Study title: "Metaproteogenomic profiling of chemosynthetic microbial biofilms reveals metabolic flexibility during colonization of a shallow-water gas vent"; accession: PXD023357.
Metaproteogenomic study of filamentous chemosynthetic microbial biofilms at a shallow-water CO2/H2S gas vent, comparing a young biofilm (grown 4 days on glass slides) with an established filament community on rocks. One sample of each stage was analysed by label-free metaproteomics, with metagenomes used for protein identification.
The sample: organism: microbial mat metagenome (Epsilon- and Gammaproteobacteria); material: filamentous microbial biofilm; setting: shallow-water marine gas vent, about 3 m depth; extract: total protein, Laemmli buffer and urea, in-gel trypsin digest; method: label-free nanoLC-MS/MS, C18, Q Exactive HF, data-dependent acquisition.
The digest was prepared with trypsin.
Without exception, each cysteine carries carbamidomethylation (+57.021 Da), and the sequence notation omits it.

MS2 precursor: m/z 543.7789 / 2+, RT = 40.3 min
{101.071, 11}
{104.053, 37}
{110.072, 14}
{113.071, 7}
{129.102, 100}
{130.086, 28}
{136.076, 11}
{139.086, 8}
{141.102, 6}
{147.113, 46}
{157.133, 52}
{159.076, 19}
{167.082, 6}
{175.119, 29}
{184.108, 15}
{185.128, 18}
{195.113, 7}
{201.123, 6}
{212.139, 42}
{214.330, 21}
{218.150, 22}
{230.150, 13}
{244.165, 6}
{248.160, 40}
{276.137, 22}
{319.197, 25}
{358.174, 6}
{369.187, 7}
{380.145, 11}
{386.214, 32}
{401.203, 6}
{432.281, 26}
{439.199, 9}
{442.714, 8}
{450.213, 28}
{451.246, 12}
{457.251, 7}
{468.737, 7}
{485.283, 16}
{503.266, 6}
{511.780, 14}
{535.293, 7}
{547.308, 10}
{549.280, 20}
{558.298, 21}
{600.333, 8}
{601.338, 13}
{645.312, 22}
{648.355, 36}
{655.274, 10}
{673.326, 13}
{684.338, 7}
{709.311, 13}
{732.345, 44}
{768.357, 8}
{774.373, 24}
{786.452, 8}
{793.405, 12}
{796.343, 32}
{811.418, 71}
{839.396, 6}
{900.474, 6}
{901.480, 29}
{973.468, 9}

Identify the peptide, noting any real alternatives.
M[Oxidation]KYTDIATK (confidence 0.99)

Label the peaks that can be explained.
immonium M 104.05
y1-H2O 129.10
y1-NH3 130.09
immonium Y 136.08
y1 147.11
b2-CH4SO 212.14
y2-H2O 230.15
y2 248.16
b2 276.14
y3 319.20
int. YTD 380.15
int. TDIA 401.20
y4 432.28
b3 439.20
precursor-CH4SO^2 511.78
y5 547.31
y6 648.36
b5 655.27
b6 768.36
y7-H2O 793.41
y7 811.42
b7 839.40

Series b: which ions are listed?
b2, b3, b5, b6 and b7.